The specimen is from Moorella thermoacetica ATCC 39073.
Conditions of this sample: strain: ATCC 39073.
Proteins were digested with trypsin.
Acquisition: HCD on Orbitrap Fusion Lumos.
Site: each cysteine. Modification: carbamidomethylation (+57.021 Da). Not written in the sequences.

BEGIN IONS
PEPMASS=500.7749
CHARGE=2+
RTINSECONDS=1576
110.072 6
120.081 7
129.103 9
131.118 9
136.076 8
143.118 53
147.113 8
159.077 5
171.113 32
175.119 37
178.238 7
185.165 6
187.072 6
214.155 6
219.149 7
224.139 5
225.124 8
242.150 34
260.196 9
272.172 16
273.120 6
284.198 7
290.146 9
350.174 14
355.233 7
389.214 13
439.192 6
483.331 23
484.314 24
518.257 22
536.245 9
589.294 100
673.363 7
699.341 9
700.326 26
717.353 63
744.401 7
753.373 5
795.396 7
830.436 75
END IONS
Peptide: AVLQAEVDR
Est. probability: 0.99
Chemical formula: C42H73N13O15 | Calculated mass: 999.5349 Da | Mass error: +0.3 ppm | Share of listed intensity explained: 71% | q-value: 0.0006 | Order not fixed by the main ion series: A1-V2
Identified fragments: y1 at 175.119, y2 at 290.146, y3 at 389.214, y4 at 518.257, y5 at 589.294, y6 at 717.353, y7 at 830.436, b2 at 171.113, b3 at 284.198, y2-NH3 at 273.120, y6-H2O at 699.341, y6-NH3 at 700.326, y6-H2O²⁺ at 350.174, a2 at 143.118, int LQ-CO at 214.155, int LQ at 242.150